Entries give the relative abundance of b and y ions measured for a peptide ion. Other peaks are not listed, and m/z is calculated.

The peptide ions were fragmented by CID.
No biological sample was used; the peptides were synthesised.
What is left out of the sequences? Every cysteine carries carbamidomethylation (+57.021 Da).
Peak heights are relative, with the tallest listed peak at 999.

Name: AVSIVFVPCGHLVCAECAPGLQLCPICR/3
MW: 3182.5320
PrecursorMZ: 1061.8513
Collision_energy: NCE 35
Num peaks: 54
335.150 70 y2
353.162 27 y5++
371.229 95 b4
448.234 39 y3
470.297 69 b5
545.286 283 y4
584.303 53 b11++
607.313 409 y10++
617.366 91 b6
690.379 108 b13++
705.317 444 y5
716.434 95 b7
770.394 109 b14++
787.368 127 y13++
813.487 72 b8
818.401 291 y6
870.434 198 b16++
902.902 162 y15++
946.460 439 y7
950.449 272 b17++
952.436 137 y16++
973.518 223 b9
985.968 333 b18++
1008.978 141 y17++
1030.539 760 b10
1034.494 926 b19++
1077.507 57 y18++
1116.565 178 y9
1119.547 246 b21++
1167.598 101 b11
1183.576 338 b22++
1186.033 252 y20++
1213.618 756 y10
1234.560 999 y21++
1240.118 266 b23++
1280.682 59 b12
1284.094 303 y22++
1284.655 519 y11
1320.134 264 b24++
1357.628 531 y23++
1368.660 50 b25++
1379.750 184 b13
1407.162 122 y24++
1444.686 68 y12
1463.704 102 y25++
1539.781 129 b14
1556.755 68 y27++
1573.728 39 y13
1610.818 65 b15
1644.766 47 y14
1739.861 24 b16
1804.796 18 y15
1899.891 4 b17
1970.928 45 b18

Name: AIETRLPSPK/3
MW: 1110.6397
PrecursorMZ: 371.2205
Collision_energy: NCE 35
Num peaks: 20
147.113 2 y1
166.102 1 y3++
185.128 136 b2
214.629 5 y4++
244.166 3 y2
286.164 15 b5++
314.171 10 b3
331.198 3 y3
342.706 65 b6++
349.221 8 y6++
391.232 4 b7++
399.745 87 y7++
428.250 69 y4
434.748 1 b8++
464.267 999 y8++
520.809 54 y9++
541.334 5 y5
571.320 21 b5
684.404 4 b6
798.483 1 y7

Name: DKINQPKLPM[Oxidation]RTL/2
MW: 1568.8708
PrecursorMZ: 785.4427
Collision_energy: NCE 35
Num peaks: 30
233.150 1 y2
244.129 15 b2
357.213 56 b3
373.715 9 y6++
389.251 23 y3
469.277 42 b8++
471.256 53 b4
486.289 47 y8++
536.286 34 y4
550.318 5 y9++
591.321 43 b10++
599.315 153 b5
607.340 154 y10++
633.339 612 y5
663.882 238 y11++
669.372 102 b11++
696.367 697 b6
719.895 146 b12++
727.929 999 y12++
746.423 216 y6
824.462 125 b7
874.518 47 y7
937.547 368 b8
971.571 649 y8
1034.599 9 b9
1099.629 78 y9
1181.635 19 b10
1213.672 103 y10
1326.756 21 y11
1337.736 2 b11

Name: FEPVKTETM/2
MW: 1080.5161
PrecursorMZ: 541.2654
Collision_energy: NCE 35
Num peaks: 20
251.106 14 y2
277.118 460 b2
301.171 1 b5++
305.149 1 y5++
374.171 4 b3
380.149 2 y3
403.210 943 y7++
416.216 1 b7++
466.740 20 b8++
467.731 9 y8++
473.239 13 b4
481.196 7 y4
601.334 4 b5
609.291 31 y5
702.382 3 b6
708.360 11 y6
805.412 999 y7
831.425 14 b7
932.472 30 b8
934.455 2 y8

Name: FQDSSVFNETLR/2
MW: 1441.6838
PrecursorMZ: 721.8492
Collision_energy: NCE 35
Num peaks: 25
276.134 230 b2
288.203 41 y2
389.251 143 y3
390.206 14 y6++
391.161 133 b3
478.193 80 b4
483.256 7 y8++
518.293 143 y4
526.772 1 y9++
565.225 49 b5
584.286 34 y10++
632.336 333 y5
648.315 92 y11++
664.294 246 b6
779.405 947 y6
811.362 61 b7
878.473 349 y7
925.405 31 b8
965.505 294 y8
1052.537 301 y9
1054.448 71 b9
1155.495 21 b10
1167.564 999 y10
1268.579 45 b11
1295.623 4 y11

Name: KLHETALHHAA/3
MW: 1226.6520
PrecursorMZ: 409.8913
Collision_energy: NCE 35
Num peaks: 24
161.092 25 y2
218.109 169 y4++
242.186 114 b2
254.648 86 b4++
274.651 273 y5++
298.151 393 y3
305.171 148 b5++
310.169 84 y6++
340.690 621 b6++
360.693 586 y7++
379.245 271 b3
397.232 999 b7++
435.210 206 y4
465.761 506 b8++
493.744 574 y9++
508.288 31 b4
534.291 475 b9++
548.294 342 y5
550.286 983 y10++
609.336 55 b5
619.331 207 y6
680.373 78 b6
720.379 145 y7
793.457 15 b7

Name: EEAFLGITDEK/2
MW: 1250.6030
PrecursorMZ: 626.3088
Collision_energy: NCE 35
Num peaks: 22
259.092 23 b2
276.155 32 y2
303.161 1 y5++
330.130 24 b3
388.213 1 y7++
391.182 88 y3
461.748 31 y8++
477.198 28 b4
492.230 561 y4
497.266 42 y9++
590.282 90 b5
605.314 101 y5
647.304 12 b6
662.336 999 y6
760.388 61 b7
775.420 426 y7
861.435 21 b8
922.488 110 y8
976.462 30 b9
993.525 94 y9
1105.505 9 b10
1122.568 1 y10

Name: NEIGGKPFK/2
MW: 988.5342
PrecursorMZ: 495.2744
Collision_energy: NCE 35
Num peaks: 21
147.113 7 y1
244.093 427 b2
294.181 7 y2
300.161 1 b6++
317.190 4 y6++
348.687 1 b7++
357.177 396 b3
373.732 168 y7++
391.234 148 y3
414.198 45 b4
422.222 1 b8++
438.253 159 y8++
471.220 17 b5
519.329 26 y4
576.350 96 y5
599.315 33 b6
633.372 999 y6
696.367 6 b7
746.456 891 y7
843.436 59 b8
875.499 9 y8

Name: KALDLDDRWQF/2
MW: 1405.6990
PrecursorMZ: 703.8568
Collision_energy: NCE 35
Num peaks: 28
200.139 5 b2
271.171 1 b5++
294.145 27 y2
313.223 64 b3
376.180 5 y5++
386.198 5 b7++
428.250 257 b4
433.693 2 y6++
464.248 20 b8++
480.224 30 y3
490.235 16 y7++
541.334 128 b5
547.749 19 y8++
557.288 87 b9++
604.291 43 y9++
621.317 999 b10++
636.325 343 y4
656.361 370 b6
751.352 597 y5
771.388 225 b7
866.379 385 y6
927.489 109 b8
979.463 656 y7
1094.490 343 y8
1113.569 134 b9
1207.574 330 y9
1241.627 19 b10
1278.611 350 y10

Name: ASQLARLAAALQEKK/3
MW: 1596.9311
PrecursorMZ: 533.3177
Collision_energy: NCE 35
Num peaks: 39
159.076 27 b2
266.658 11 y4++
275.208 353 y2
287.135 85 b3
314.182 80 b6++
323.200 102 y5++
358.719 122 y6++
370.724 172 b7++
394.237 189 y7++
400.219 61 b4
404.250 86 y3
406.243 269 b8++
429.756 44 y8++
441.761 226 b9++
471.256 48 b5
477.280 254 b10++
486.298 36 y9++
532.309 2 y4
564.348 171 y10++
597.851 54 b12++
599.867 719 y11++
627.357 209 b6
645.393 420 y5
656.409 999 y12++
662.373 384 b13++
716.430 392 y6
720.438 739 y13++
726.420 60 b14++
740.441 149 b7
763.954 283 y14++
787.467 630 y7
811.478 267 b8
858.504 97 y8
882.516 207 b9
953.553 276 b10
971.588 30 y9
1066.637 115 b11
1194.695 19 b12
1323.738 24 b13